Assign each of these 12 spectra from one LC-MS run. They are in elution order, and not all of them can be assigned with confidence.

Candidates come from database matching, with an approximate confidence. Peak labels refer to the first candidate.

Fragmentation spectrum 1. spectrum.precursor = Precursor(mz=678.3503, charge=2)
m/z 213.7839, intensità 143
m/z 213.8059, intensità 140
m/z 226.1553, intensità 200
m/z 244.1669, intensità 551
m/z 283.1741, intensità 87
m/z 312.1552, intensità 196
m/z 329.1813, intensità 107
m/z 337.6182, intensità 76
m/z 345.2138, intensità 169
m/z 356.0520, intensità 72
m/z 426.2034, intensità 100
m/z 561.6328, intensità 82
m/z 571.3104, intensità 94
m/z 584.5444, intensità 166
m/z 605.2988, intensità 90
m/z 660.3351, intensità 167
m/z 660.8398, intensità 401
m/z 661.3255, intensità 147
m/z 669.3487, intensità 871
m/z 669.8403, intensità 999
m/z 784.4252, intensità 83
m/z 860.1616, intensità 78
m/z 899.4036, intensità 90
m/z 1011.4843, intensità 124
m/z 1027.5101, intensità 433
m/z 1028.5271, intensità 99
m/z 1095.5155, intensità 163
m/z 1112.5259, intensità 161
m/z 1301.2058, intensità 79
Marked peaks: 244.1669 -> y2 +PK | 345.2138 -> y3 +T | 571.3104 -> y5 +PE | 784.4252 -> y7 +GR | 1027.5101 -> y9 +NE | 329.1813 -> b2 +QK[+72.0211] | 1011.4843 -> b8 | 1112.5259 -> b9 +T | 605.2988 -> b10^2+ +P | 226.1553 -> y2-H2O | 312.1552 -> b2-NH3 | 426.2034 -> b3-NH3 | 1095.5155 -> b9-NH3 | 669.3487 -> p-H2O^2+ | 669.8403 -> p-NH3^2+
Interpretation: QK[+72.0211]NEGRPETPK
Assignment confidence: high

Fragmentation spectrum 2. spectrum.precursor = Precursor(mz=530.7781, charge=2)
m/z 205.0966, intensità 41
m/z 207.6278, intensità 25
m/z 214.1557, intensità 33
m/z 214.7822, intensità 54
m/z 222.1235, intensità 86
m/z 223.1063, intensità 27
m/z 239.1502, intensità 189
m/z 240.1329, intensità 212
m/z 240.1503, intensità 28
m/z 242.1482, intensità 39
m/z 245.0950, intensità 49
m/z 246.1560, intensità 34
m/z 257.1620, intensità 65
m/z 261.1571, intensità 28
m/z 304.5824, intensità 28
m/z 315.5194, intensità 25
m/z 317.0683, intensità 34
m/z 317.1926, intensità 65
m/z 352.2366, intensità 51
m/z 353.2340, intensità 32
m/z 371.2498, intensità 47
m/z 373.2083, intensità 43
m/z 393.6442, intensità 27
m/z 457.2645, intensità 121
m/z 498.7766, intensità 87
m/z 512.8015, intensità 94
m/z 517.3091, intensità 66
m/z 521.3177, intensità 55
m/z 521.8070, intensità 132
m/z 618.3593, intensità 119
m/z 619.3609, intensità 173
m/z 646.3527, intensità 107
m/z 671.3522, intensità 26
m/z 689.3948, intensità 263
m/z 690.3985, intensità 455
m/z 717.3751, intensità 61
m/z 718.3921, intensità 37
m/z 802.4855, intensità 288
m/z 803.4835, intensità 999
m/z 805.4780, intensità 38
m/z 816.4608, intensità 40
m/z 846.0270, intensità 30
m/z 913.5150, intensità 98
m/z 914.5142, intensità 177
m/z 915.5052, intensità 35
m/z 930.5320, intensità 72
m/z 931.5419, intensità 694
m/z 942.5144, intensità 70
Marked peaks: no ion series assigned
Interpretation: unknown

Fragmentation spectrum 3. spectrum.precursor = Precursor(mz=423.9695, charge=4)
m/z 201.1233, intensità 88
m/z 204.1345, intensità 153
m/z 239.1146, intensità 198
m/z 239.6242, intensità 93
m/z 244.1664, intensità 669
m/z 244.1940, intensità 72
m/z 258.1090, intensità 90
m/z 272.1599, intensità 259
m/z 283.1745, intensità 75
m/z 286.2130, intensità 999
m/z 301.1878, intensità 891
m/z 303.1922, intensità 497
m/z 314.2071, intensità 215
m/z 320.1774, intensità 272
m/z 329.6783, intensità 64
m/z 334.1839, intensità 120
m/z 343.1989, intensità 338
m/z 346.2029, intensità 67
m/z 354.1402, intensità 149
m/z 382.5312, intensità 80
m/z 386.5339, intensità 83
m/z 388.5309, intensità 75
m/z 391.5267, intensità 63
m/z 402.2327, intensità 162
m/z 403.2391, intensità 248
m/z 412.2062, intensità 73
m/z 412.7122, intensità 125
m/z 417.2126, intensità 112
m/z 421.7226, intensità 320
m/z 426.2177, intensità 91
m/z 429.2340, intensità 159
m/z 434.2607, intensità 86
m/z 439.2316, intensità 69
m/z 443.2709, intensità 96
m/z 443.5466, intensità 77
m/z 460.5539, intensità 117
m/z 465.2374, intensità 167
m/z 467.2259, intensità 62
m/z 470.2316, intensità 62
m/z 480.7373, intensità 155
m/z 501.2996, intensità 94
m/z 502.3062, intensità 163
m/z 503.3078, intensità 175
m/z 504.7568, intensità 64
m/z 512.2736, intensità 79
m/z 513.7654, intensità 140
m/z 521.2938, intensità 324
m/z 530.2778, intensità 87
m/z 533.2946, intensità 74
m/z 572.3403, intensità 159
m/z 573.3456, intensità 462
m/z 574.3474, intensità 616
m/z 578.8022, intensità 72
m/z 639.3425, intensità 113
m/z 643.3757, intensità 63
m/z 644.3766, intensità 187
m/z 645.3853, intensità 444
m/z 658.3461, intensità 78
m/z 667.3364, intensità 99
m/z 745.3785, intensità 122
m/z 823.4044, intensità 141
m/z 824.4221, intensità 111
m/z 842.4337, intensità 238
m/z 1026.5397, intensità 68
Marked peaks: 434.2607 -> y4 | 521.2938 -> y5 +S | 658.3461 -> y6 +H | 329.6783 -> y6^2+ | 745.3785 -> y7 +S | 842.4337 -> y8 +P | 421.7226 -> y8^2+ | 465.2374 -> y9^2+ +S | 1026.5397 -> y10 +P | 513.7654 -> y10^2+ | 388.5309 -> y11^3+ +H | 460.5539 -> y13^3+ +DT | 314.2071 -> b2 +K[+72.0211]I | 429.2340 -> b3 +D | 530.2778 -> b4 +T | 667.3364 -> b5 +H | 426.2177 -> b7^2+ +PS | 391.5267 -> b10^3+ +PSH | 824.4221 -> y8-H2O | 412.7122 -> y8-H2O^2+ | 504.7568 -> y10-H2O^2+ | 412.2062 -> b3-NH3 | 512.2736 -> b4-H2O | 417.2126 -> b7-H2O^2+ | 286.2130 -> a2 | 639.3425 -> a5 | 354.1402 -> internal DTH | 467.2259 -> internal IDTH
Interpretation: K[+72.0211]IDTHPSPSHSSTVK
Assignment confidence: high

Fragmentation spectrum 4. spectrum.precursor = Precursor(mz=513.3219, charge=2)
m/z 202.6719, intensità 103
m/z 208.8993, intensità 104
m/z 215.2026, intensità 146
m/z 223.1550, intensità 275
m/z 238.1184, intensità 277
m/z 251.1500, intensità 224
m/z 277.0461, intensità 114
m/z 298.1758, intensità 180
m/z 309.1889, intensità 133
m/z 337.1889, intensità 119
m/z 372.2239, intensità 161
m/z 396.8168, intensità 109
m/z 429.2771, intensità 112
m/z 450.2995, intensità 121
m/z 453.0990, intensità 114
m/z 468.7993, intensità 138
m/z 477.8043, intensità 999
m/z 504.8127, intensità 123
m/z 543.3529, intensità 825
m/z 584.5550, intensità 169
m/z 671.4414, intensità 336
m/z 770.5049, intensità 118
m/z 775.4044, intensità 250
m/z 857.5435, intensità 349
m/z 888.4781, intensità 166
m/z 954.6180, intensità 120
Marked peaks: 543.3529 -> y4 | 671.4414 -> y5 +K | 770.5049 -> y6 +V | 857.5435 -> y7 +S | 429.2771 -> y7^2+ | 477.8043 -> y8^2+ +P | 468.7993 -> y8-H2O^2+ | 238.1184 -> b3-H2O | 337.1889 -> b4-H2O | 504.8127 -> p-NH3^2+ | 298.1758 -> internal PK[+72.0211]
Interpretation: APSVKPK[+72.0211]VK
Assignment confidence: moderate

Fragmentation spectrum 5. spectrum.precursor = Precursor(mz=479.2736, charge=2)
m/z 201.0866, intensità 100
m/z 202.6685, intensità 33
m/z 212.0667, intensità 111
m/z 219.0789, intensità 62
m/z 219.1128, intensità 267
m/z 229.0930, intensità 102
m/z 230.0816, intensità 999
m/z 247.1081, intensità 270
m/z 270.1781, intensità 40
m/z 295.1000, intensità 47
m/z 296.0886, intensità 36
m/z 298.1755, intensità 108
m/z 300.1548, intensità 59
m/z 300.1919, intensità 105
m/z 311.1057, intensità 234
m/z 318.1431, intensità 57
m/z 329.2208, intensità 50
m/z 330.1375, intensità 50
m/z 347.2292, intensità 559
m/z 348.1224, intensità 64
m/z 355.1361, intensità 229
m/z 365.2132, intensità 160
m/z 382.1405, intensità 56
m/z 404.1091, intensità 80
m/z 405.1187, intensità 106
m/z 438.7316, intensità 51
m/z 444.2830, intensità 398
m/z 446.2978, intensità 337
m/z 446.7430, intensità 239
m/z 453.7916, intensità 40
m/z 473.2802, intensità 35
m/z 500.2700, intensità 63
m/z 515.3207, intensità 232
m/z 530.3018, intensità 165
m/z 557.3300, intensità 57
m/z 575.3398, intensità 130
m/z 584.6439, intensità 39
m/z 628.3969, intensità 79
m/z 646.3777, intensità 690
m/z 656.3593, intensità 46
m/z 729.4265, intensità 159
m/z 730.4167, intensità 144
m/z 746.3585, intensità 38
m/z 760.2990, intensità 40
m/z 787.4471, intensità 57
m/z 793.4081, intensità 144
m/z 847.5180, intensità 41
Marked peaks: 347.2292 -> y2 +K[+72.0211]K | 444.2830 -> y3 +P | 515.3207 -> y4 +A | 628.3969 -> y5 +I | 229.0930 -> b2 +NN | 330.1375 -> b3 +T | 329.2208 -> y2-H2O | 212.0667 -> b2-NH3 | 793.4081 -> b7-H2O
Interpretation: NNTIAPK[+72.0211]K
Assignment confidence: moderate
Not ruled out: NNTIAPKK[+72.0211] - very low
The fragments leave the site open.

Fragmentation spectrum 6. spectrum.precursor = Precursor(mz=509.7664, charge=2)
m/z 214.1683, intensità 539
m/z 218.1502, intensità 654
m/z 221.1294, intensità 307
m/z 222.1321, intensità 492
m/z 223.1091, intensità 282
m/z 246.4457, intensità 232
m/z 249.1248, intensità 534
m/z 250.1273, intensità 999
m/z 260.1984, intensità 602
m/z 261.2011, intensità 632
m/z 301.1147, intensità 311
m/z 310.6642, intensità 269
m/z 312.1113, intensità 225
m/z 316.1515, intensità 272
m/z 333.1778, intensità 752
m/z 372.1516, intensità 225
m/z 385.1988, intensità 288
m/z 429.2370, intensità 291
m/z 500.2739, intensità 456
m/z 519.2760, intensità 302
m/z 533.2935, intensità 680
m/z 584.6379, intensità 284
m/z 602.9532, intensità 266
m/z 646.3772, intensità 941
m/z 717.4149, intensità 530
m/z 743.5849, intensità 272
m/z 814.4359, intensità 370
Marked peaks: 218.1502 -> y2 +AK | 333.1778 -> y3 +D | 533.2935 -> y4 +K[+72.0211] | 646.3772 -> y5 +L | 717.4149 -> y6 +A | 301.1147 -> b3 +GEN | 372.1516 -> b4 +A | 316.1515 -> y3-NH3 | 814.4359 -> y7-NH3 | 429.2370 -> internal LK[+72.0211]D | 500.2739 -> internal ALK[+72.0211]D
Interpretation: GENALK[+72.0211]DAK at M+1
Assignment confidence: high

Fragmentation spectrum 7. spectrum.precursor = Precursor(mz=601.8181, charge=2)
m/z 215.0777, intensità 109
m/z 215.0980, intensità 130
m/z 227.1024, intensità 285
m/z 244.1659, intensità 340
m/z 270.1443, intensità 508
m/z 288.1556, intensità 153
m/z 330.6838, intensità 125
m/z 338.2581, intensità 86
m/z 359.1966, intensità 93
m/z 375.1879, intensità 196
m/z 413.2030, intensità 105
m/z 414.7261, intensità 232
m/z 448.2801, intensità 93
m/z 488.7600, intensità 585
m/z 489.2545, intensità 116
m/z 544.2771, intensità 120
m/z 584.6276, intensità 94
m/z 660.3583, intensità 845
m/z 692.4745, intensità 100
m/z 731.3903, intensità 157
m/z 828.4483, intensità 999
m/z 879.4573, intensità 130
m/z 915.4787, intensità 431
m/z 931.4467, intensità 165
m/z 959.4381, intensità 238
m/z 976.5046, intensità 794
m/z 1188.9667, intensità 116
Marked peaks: 448.2801 -> y3 +K[+72.0211]TK | 660.3583 -> y5 +PD | 330.6838 -> y5^2+ | 731.3903 -> y6 +A | 828.4483 -> y7 +P | 414.7261 -> y7^2+ | 915.4787 -> y8 +S | 288.1556 -> b3 +TSV | 375.1879 -> b4 +S | 270.1443 -> b3-H2O | 413.2030 -> internal PDK[+72.0211]
Interpretation: TSVSPAPDK[+72.0211]TK
Assignment confidence: moderate
Not ruled out: TSVSPAPDKTK[+72.0211] - very low
The fragments leave the site open.

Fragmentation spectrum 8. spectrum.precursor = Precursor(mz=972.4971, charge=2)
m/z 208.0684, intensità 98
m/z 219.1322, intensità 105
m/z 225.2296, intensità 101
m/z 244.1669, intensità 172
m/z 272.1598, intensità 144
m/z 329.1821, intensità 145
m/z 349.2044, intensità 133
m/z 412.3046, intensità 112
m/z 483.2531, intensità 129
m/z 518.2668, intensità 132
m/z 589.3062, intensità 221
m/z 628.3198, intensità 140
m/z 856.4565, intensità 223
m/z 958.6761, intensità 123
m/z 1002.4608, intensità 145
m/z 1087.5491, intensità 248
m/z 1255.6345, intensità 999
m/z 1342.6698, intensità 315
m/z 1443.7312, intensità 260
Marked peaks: 518.2668 -> y5 | 589.3062 -> y6 +A | 856.4565 -> y9 +PAV | 1087.5491 -> y12 +GSS | 1255.6345 -> y14 +PA | 628.3198 -> y14^2+ | 1342.6698 -> y15 +S | 1443.7312 -> y16 +T | 272.1598 -> b2 +K[+72.0211]A | 329.1821 -> b3 +G | 483.2531 -> b5-H2O | 244.1669 -> a2
Interpretation: K[+72.0211]AGTATSPAGSSPAVAGGTQR
Assignment confidence: low

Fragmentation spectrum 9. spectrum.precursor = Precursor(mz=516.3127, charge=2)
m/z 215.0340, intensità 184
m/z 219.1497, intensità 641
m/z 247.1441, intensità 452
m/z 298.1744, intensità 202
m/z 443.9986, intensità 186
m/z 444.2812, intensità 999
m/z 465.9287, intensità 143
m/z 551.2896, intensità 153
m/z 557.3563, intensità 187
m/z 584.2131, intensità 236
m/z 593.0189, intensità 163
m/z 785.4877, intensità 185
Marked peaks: 444.2812 -> y3 +PK[+72.0211]K | 557.3563 -> y4 +I | 785.4877 -> y6 +VE | 247.1441 -> b2 +VF | 219.1497 -> a2 | 298.1744 -> internal PK[+72.0211]
Interpretation: VFVEIPK[+72.0211]K
Assignment confidence: very low

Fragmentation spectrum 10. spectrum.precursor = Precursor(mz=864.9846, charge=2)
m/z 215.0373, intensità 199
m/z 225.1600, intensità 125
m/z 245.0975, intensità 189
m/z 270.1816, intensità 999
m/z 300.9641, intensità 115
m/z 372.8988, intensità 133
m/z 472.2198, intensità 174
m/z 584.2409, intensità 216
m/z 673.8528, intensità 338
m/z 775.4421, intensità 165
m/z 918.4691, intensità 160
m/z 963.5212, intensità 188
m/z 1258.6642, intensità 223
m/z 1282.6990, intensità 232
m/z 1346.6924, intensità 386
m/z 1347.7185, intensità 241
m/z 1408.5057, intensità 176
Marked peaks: 775.4421 -> y6 | 963.5212 -> y8 +TS | 1346.6924 -> y13 | 673.8528 -> y13^2+ | 270.1816 -> b3 +AVV | 1282.6990 -> y13-CH4SO
Interpretation: AVVLPGGTATSPK[+72.0211]M[+15.9949]IAK
Assignment confidence: very low

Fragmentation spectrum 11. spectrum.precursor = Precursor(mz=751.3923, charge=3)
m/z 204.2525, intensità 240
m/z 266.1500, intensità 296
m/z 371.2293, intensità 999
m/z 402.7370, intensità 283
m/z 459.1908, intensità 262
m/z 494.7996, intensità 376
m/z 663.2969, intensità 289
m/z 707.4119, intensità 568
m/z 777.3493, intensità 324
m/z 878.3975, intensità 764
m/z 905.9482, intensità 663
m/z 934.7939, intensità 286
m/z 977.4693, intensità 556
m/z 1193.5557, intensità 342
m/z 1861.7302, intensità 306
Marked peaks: 663.2969 -> y6 | 777.3493 -> y7 +N | 878.3975 -> y8 +T | 977.4693 -> y9 +V | 1193.5557 -> y11 +SE | 905.9482 -> y18^2+ | 371.2293 -> b3 +GLK[+72.0211] | 707.4119 -> b7 | 402.7370 -> b8^2+ +P | 494.7996 -> b10^2+ +LA | 266.1500 -> internal APP
Interpretation: GLK[+72.0211]APPAPLAASEVTNSNSAER
Assignment confidence: very low

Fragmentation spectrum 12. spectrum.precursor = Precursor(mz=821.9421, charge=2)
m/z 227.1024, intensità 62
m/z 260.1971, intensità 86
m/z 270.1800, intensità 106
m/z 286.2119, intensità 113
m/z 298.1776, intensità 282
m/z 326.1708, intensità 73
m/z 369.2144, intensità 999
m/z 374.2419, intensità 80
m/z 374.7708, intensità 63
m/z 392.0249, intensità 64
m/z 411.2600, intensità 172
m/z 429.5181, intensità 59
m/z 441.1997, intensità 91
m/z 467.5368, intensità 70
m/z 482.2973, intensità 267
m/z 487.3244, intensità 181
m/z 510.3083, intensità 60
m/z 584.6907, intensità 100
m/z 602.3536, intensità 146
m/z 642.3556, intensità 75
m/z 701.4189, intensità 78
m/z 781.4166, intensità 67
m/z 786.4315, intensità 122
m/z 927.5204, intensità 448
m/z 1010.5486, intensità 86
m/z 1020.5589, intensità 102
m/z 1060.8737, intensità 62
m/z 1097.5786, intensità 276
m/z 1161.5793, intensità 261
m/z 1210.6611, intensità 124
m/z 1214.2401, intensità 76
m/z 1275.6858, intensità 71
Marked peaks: 260.1971 -> y2 +LK | 374.2419 -> y3 +N | 487.3244 -> y4 +L | 602.3536 -> y5 +D | 701.4189 -> y6 +V | 927.5204 -> y8 +PE | 1161.5793 -> y10 +SM[+15.9949] | 786.4315 -> y13^2+ +PK[+72.0211]I | 369.2144 -> b3 +APK[+72.0211] | 482.2973 -> b4 +I | 1010.5486 -> y9-CH4SO | 1097.5786 -> y10-CH4SO | 227.1024 -> internal PE | 270.1800 -> internal PK[+72.0211]-CO | 298.1776 -> internal PK[+72.0211] | 326.1708 -> internal PEV | 411.2600 -> internal PK[+72.0211]I | 441.1997 -> internal PEVD
Interpretation: APK[+72.0211]ISM[+15.9949]PEVDLNLK
Assignment confidence: moderate

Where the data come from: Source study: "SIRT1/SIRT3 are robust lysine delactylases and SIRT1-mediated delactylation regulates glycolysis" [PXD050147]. Source organism: Homo sapiens. The study asks whether the sirtuins SIRT1 and SIRT3 remove lysine lactylation (Kla) and which proteins they target. Proteins from wild-type, SIRT1 knockout and SIRT3 knockout HepG2 cells were digested, and lactylated or acetylated peptides were enriched with pan-specific antibodies and quantified. Proteins were cut into peptides with trypsin. The peptide ions were fragmented by HCD; the mass spectrometer was Q Exactive HF.